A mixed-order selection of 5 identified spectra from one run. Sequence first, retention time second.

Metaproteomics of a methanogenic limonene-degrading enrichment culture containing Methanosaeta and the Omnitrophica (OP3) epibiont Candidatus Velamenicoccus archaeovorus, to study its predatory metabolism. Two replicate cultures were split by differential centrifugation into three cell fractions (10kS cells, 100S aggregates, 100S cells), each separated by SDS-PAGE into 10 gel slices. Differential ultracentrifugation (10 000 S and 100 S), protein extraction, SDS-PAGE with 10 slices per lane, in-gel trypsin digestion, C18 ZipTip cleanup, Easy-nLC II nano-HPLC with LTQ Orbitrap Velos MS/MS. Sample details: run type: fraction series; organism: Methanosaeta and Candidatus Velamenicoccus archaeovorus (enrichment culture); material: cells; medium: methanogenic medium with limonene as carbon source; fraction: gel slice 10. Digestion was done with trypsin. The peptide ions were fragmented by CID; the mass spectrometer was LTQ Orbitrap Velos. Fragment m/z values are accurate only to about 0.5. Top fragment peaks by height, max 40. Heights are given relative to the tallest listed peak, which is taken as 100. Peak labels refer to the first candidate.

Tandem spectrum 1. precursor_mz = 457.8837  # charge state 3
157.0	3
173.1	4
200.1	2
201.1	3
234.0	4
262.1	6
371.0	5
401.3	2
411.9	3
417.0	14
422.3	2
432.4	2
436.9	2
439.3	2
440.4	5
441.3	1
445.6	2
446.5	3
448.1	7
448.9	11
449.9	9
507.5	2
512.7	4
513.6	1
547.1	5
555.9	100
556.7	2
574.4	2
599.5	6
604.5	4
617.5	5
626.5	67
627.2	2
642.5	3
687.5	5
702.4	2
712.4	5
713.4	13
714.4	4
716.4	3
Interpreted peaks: 555.9 = y9 2+; 262.1 = b2; 234.0 = a2
Sequence: C(+71.04)SPDTSYFKPR (99%)
Eluted at 28.4 min

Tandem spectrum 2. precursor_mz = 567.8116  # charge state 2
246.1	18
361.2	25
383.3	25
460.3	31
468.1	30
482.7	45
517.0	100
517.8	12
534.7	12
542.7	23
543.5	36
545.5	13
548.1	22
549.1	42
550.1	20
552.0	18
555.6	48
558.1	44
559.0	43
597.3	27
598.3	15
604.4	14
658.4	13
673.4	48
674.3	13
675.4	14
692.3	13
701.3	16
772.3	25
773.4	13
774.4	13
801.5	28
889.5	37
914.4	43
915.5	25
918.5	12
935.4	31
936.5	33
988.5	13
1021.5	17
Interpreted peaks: 246.1 = y2; 361.2 = y3; 460.3 = y4; 673.4 = y6; 801.5 = y7; 482.7 = y8 2+; 1021.5 = y9; 675.4 = b6; 774.4 = b7; 889.5 = b8; 988.5 = b9; 658.4 = b6-NH3; 674.3 = y6 M+1
Sequence: LGYQNVVDVK (99%)
Eluted at 38.1 min

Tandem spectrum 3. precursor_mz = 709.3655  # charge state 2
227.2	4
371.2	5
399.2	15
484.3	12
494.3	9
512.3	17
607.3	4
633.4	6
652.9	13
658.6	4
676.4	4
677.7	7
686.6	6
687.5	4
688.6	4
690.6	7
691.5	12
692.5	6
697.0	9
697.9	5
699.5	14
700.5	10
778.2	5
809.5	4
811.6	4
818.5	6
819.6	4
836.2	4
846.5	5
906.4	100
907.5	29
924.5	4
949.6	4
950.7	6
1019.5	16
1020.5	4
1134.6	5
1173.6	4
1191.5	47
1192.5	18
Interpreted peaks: 607.3 = y5; 809.5 = y7; 906.4 = y8; 1019.5 = y9; 1134.6 = y10; 1191.5 = y11; 652.9 = y12 2+; 227.2 = b2; 399.2 = b4; 512.3 = b5; 924.5 = b9; 1173.6 = y11-H2O; 371.2 = a4; 484.3 = a5; 494.3 = y4 or b5-H2O; 907.5 = y8 M+1; 1020.5 = y9 M+1; 1192.5 = y11 M+1
Sequence: ILGDLPSDISMEK (99%)
Eluted at 53.3 min

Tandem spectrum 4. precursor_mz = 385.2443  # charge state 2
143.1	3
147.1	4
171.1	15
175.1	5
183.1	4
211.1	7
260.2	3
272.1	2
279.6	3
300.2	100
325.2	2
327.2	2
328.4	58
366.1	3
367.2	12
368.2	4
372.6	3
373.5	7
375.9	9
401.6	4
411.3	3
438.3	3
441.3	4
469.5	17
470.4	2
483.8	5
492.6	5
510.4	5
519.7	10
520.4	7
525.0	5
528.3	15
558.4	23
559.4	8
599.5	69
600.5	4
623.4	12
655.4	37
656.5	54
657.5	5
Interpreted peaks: 147.1 = y1; 260.2 = y2; 373.5 = y3; 599.5 = y5; 300.2 = y5 2+; 656.5 = y6; 171.1 = b2; 510.4 = b5; 623.4 = b6; 600.5 = y5 M+1; 657.5 = y6 M+1
Sequence: LGPELIK (98%)
Eluted at 34.1 min

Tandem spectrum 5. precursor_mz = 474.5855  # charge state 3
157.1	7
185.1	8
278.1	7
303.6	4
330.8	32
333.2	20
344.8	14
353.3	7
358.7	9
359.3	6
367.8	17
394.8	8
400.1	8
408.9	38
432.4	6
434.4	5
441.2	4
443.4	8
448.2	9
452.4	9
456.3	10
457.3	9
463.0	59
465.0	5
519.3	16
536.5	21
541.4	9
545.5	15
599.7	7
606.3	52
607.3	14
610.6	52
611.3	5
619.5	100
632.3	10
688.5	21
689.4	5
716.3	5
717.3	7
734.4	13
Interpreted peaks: 333.2 = y2; 448.2 = y3; 519.3 = y4; 606.3 = y5; 303.6 = y5 2+; 734.4 = y6; 367.8 = y6 2+; 441.2 = y7 2+; 619.5 = y10 2+; 185.1 = b2; 541.4 = b5; 688.5 = b6; 344.8 = b6 2+; 408.9 = b7 2+; 452.4 = b8 2+; 545.5 = b10 2+; 716.3 = y6-H2O; 717.3 = y6-NH3; 358.7 = y6-H2O 2+; 432.4 = y7-H2O 2+; 610.6 = y10-H2O 2+; 443.4 = b8-H2O 2+; 536.5 = b10-H2O 2+; 607.3 = y5 M+1; 689.4 = b6 M+1
Sequence: AIKDLFQSADWK (99%)
Eluted at 56.6 min